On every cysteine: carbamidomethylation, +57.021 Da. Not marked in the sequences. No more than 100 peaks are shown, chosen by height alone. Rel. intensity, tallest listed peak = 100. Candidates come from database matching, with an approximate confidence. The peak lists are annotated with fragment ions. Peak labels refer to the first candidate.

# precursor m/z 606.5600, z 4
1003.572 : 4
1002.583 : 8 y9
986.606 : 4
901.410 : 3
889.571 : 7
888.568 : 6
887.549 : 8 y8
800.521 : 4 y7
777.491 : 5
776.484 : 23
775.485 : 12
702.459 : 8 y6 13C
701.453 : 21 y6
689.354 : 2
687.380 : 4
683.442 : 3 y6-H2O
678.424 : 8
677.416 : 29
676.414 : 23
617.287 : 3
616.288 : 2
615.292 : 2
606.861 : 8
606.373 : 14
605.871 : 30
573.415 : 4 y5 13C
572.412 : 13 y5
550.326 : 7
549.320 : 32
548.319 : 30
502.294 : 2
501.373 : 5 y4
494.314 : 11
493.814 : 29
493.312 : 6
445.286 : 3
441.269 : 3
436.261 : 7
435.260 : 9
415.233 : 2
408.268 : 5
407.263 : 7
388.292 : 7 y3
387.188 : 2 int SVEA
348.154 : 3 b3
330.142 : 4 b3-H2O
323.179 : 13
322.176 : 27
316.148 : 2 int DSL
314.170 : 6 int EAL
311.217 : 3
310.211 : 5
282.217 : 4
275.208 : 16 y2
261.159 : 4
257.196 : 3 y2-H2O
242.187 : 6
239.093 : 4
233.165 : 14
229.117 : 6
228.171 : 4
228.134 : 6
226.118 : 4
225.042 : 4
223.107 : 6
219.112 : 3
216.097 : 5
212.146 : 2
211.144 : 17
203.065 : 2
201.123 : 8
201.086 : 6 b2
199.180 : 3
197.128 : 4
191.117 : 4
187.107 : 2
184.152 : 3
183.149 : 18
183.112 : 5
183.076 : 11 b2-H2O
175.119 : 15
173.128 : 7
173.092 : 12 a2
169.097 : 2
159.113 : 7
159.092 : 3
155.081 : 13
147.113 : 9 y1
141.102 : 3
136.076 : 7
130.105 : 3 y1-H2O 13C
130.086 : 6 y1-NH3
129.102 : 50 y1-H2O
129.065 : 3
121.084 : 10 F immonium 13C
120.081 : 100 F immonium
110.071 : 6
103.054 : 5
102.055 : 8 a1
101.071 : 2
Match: EAFLN[Deamidated]TEDKGDSLDSVEALIKK
P(correct): 98%
Modified residues: deamidation on N5; Chemical formula: C105H171N25O40; Theoretical neutral mass: 2422.2115 Da; Explained intensity: 36%; From protein: Spectrin alpha chain, non-erythrocytic 1 (SPTAN1, Q13813); Position in protein: 1465-1486; Species: Homo sapiens

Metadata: The sample originates from Homo sapiens. The sample: material: primary fibroblasts; treatment: untreated control; extract: nuclear protein fraction; method: LC-MS/MS Q Exactive, data-dependent, label-free. The digestion used trypsin. Fragmentation used: HCD.